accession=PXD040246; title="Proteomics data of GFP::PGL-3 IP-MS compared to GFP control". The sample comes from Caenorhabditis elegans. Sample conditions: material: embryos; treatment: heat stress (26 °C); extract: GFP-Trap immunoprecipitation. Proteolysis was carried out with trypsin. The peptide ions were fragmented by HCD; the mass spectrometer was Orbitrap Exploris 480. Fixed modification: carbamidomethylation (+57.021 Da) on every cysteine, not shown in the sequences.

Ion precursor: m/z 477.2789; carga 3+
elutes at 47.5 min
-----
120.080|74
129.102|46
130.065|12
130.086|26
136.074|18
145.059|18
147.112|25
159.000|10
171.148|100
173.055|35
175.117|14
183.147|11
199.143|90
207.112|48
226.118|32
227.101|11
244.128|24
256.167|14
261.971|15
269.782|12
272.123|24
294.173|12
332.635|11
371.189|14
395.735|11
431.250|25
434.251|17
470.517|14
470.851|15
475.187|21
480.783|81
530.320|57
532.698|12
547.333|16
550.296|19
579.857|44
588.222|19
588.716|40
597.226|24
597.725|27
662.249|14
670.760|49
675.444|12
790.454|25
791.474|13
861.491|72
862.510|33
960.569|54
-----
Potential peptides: {"N[+0.9840]GVVVVADKLISSK": "98%"}
Molecular formula: C63H112N16O21
Calculated monoisotopic mass: 1428.8188 Da
Error: -2.7 ppm
Cleavages seen: 10 of 13
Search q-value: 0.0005
Marked peaks: 480.783 (y(9)++), 861.491 (y(8)+), 530.320 (y(10)++), 960.569 (y(9)+), 129.102 (y(1)-H2O+), 579.857 (y(11)++), 173.055 (b(2)+), 130.086 (y(1)-NH3+), 147.112 (y(1)+), 431.250 (y(8)++), 790.454 (y(7)+), 244.128 (a(3)+), 272.123 (b(3)+), 145.059 (a(2)+), 434.251 (y(4)+), 547.333 (y(5)+), 371.189 (b(4)+), 675.444 (y(6)+), 395.735 (y(7)++)